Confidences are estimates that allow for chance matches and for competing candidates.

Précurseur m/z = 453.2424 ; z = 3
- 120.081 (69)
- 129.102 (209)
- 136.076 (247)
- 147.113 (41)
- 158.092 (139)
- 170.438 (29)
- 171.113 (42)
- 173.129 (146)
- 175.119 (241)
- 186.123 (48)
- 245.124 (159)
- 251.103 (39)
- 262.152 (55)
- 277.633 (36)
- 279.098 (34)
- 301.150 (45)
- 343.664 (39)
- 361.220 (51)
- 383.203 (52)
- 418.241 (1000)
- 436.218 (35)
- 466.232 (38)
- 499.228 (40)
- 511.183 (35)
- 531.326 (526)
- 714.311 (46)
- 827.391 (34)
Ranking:
  GKDYYSILGVSR (confidence 99%)
Mods: none
Formula: C61H96N16O19
Calculated monoisotopic mass: 1356.7038 Da
Backbone bonds with an ion: 8 of 11
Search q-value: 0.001
Assignments: 136.076 Y immonium; 158.092 y1-NH3; 171.113 internal LG; 175.119 y1; 186.123 b2; 245.124 y2-NH3; 251.103 internal YS; 262.152 y2; 279.098 internal DY; 301.150 b3; 361.220 y3; 418.241 y4; 531.326 y5; 714.311 b6; 827.391 b7

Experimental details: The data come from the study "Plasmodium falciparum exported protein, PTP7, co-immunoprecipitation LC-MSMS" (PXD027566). The material is from Plasmodium falciparum 3D7. Recorded for this sample: material: infected red blood cells, mid-trophozoite stage; genotype: PTP7-GFP endogenous tag; treatment: GFP-Trap pull-down of PTP7-GFP; time: mid-trophozoite stage; medium: RPMI 1640 with human serum and AlbuMAX II, human red blood cells; extract: co-immunoprecipitation eluate (GFP-Trap). The enzyme used for digestion was trypsin. The mass spectrometer was Q Exactive HF.